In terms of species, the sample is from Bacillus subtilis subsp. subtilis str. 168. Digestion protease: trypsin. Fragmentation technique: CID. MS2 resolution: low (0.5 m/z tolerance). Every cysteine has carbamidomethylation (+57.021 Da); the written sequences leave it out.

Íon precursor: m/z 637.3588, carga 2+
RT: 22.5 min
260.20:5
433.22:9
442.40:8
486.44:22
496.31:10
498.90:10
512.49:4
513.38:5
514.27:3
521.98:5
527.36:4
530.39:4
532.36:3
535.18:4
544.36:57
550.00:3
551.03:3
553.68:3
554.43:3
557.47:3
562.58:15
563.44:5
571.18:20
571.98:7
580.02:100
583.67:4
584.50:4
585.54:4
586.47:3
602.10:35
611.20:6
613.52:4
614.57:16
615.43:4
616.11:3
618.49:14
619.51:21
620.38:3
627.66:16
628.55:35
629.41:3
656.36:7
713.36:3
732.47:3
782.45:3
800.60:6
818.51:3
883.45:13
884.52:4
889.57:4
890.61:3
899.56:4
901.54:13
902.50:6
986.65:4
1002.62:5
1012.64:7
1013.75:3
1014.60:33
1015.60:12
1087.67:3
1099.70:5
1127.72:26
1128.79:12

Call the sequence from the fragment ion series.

Charge 2+ and m/z 637.3588 put the neutral mass of the precursor at 1272.703 Da.

y-ion ladder, read starting at the C-terminus, from H2O plus a proton (19.018):
y2 260.20: +241.18 = a gap that could be K/Q + L/I
y 618.49: +358.29 = unidentified residues
y 818.51: +200.02 = a gap that could be A + E, or L/I + S, or T + V
y 889.57: +71.06 = A
y 1002.62: +113.05 = L/I
What remains between the final y ion and the whole peptide (MH+)? 271.09 = a gap that could be D + R

The b series is read from the N-terminus and starts from a proton (1.007):
b 527.36: +526.35 = unidentified residues
b 656.36: +129.00 = E
b 713.36: +57.00 = G
b 901.54: +188.18 = a gap that could be G + M, or S + T
b 1014.60: +113.06 = L/I
b 1127.72: +113.12 = L/I
The gap from the last b ion to the whole peptide (MH+, less water) is 127.98, which corresponds to K/Q

Across the two ladders, b 527.36 to the complement of y 818.51: 71.15 = A

From these steps alone: <gap 271.09>LAAEG<gap 188.18>LL(K/Q). Each L may be isoleucine.

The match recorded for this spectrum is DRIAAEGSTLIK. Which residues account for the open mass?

Gap 271.09 -> DR (271.128)
Gap 188.18 -> ST (188.080)
Total: 1272.704 Da calculated, 1272.703 Da from the precursor.

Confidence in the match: 99%
Assigned peaks: 260.20 y2, 527.36 b5, 544.36 y5-NH3, 571.18 y11-H2O++, 580.02 y11++, 618.49 y6, 628.55 p-H2O++, 656.36 b6, 713.36 b7, 782.45 b8-H2O, 818.51 y8, 883.45 b9-H2O, 889.57 y9, 890.61 y9 iso1, 901.54 b9, 902.50 b9 iso1, 986.65 a10, 1002.62 y10, 1014.60 b10, 1015.60 b10 iso1, 1099.70 a11, 1127.72 b11, 1128.79 b11 iso1